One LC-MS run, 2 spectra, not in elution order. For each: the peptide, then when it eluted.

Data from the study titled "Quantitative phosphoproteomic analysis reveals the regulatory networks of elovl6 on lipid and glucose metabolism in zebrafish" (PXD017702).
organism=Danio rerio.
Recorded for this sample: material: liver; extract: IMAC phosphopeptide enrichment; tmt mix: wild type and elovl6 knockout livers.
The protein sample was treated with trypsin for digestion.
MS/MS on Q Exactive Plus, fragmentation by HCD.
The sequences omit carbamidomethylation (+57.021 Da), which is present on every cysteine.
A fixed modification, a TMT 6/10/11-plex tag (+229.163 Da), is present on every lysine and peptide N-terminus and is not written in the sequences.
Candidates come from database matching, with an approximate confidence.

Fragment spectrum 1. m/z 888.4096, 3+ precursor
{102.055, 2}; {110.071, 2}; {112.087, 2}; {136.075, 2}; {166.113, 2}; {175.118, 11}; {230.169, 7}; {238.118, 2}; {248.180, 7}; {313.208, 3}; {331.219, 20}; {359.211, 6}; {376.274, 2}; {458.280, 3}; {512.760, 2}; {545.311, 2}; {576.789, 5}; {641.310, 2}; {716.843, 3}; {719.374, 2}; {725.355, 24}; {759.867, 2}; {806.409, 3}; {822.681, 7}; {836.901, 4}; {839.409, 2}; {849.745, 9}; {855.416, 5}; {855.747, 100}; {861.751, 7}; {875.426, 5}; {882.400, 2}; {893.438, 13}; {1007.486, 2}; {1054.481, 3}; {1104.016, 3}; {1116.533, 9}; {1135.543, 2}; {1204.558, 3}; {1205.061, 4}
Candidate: EVSSSSSPGS[Phospho]PAEQSYLNTDRR
Match probability: 99%
Fragment ions:
175.118,y_1+
331.219,y_2+
166.113,y_2++
512.760,y_8++
576.789,y_9++
641.310,y_10++
725.355,y_12++
359.211,b_1+
458.280,b_2+
545.311,b_3+
719.374,b_5+
806.409,b_6+
893.438,b_7+
313.208,y_2-H2O+
1007.486,y_8-NH3+
1135.543,y_9-NH3+
716.843,y_12-NH3++
759.867,y_13-H3PO4++
836.901,y_15-H3PO4++
1054.481,y_20-H3PO4++
1104.016,y_21-H3PO4++
875.426,b_7-H2O+
1116.533,b_10-H3PO4+
855.747,prec-H3PO4+++
882.400,prec-H2O+++
102.055,imm. E
112.087,imm. R-NH3
136.075,imm. Y
230.169,intact tag
Elution time: 24.8 minutes

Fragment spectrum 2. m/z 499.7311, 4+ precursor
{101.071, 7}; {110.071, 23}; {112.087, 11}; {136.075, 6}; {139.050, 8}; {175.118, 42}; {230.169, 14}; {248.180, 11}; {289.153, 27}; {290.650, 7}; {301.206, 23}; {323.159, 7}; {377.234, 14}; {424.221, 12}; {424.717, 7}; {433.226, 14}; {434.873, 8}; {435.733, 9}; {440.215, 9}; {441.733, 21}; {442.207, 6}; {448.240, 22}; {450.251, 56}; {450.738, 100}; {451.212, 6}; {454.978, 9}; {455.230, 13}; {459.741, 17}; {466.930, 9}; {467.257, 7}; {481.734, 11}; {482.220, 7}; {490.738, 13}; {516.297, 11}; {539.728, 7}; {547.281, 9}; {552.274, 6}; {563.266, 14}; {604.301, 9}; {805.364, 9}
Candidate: AM[Oxidation]DQNIDGHRS[Phospho]RDR
Match probability: 99%
Fragment ions:
175.118,y_1+
482.220,y_7++
539.728,y_8++
301.206,b_1+
448.240,b_2+
563.266,b_3+
805.364,b_5+
433.226,y_7-H3PO4++
490.738,y_8-H3PO4++
547.281,y_9-H3PO4++
604.301,y_10-H3PO4++
101.071,imm. Q
110.071,imm. H
112.087,imm. R-NH3
230.169,intact tag
Elution time: 9.6 minutes